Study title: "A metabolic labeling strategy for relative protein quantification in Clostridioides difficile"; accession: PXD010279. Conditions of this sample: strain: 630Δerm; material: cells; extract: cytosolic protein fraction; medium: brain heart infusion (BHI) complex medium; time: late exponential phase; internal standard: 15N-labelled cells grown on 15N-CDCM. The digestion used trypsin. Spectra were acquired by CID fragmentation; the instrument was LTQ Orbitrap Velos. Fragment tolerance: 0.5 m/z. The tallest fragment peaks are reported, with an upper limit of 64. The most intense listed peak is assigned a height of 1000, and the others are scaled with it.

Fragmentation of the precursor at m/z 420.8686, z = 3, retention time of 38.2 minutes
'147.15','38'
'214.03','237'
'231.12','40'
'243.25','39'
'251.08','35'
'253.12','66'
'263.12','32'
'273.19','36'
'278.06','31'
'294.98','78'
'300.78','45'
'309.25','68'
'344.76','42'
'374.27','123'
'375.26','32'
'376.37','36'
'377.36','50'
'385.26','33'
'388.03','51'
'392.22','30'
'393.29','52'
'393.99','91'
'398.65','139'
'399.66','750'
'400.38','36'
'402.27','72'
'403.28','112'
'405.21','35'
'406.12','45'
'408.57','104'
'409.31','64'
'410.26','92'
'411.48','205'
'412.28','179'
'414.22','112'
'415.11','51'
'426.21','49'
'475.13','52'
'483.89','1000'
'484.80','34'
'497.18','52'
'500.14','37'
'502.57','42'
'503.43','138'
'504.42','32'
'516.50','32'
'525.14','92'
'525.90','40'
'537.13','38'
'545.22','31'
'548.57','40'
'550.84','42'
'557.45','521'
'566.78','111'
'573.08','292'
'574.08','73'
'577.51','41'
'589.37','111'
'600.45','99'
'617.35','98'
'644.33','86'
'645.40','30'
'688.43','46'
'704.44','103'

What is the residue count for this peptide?
Peptide length = 10 residues.

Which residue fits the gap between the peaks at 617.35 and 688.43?
The residue mass of alanine (A) is 71.04, which matches the gap of 71.08.

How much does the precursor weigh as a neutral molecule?
In daltons, 1259.584, from (m/z − 1.00728) × 3.

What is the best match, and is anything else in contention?
FM[Oxidation]DYANEVKK (near certain)

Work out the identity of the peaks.
* 483.89 = y8++
* 557.45 = y9++
* 573.08 = b4
* 503.43 = y4
* 374.27 = y3
* 617.35 = y5
* 410.26 = b3
* 644.33 = b5
* 294.98 = b2
* 574.08 = b4 iso1
* 688.43 = y6
* 147.15 = y1
* 504.42 = y4 iso1
* 375.26 = y3 iso1
* 645.40 = b5 iso1